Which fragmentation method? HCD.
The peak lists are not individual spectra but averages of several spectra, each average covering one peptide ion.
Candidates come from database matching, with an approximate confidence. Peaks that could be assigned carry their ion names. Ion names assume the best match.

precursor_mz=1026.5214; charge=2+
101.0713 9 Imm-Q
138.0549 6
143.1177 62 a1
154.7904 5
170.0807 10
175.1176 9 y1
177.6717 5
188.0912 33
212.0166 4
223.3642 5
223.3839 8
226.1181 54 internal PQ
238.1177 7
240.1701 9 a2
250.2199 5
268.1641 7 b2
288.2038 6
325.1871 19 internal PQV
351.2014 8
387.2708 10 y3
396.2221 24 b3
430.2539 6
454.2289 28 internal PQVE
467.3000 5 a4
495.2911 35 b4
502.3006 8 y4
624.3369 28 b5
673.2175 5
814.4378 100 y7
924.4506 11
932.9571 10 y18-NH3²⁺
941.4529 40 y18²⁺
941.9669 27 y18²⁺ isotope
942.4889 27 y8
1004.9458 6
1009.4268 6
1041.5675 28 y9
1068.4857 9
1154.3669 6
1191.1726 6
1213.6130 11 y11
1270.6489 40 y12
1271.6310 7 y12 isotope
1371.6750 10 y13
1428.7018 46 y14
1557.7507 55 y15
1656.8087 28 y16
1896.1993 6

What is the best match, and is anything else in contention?
1. (+57.02)-LPQVEGTGGDVQPSQDLVR | high

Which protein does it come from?
Chaperone protein ClpB (clpB, P63284), residues 71 to 89.

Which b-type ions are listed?
b2, b3, b4 and b5.